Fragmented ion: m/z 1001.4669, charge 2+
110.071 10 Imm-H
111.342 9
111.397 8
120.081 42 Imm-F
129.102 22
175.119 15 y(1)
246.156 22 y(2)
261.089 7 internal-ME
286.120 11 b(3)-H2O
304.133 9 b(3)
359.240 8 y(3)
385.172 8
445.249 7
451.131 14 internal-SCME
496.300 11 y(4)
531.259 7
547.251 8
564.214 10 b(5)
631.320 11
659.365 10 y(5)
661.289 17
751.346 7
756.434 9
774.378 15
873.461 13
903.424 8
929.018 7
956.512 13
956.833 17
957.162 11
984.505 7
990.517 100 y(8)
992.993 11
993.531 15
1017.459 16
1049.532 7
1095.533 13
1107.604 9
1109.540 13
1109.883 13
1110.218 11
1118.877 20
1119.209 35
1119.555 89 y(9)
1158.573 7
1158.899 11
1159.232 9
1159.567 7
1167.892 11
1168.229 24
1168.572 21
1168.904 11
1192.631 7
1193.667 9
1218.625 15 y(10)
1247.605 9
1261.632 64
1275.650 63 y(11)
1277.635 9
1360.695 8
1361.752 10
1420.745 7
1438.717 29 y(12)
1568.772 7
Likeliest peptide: LSCMEYGVEPSFYHLAR [0.99]
PTMs: none
Chemical formula: C90H132N22O26S2
Mass error: +3.4 ppm
Intensity explained: 44%
Bonds covered: 11 of 16
Source protein: Glycosyl transferase group 1 (Amuc_0638, B2UPJ8)
Neutral mass: 2000.919 Da

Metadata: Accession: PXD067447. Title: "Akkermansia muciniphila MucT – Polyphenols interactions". The analysed material came from Akkermansia muciniphila ATCC BAA-835. Recorded for this sample: strain: MucT (ATCC BAA-835); material: cells; medium: basal medium; treatment: vehicle control; time: 21 h. Peptides were produced with trypsin as the protease. Measured on Orbitrap Exploris 480 (HCD).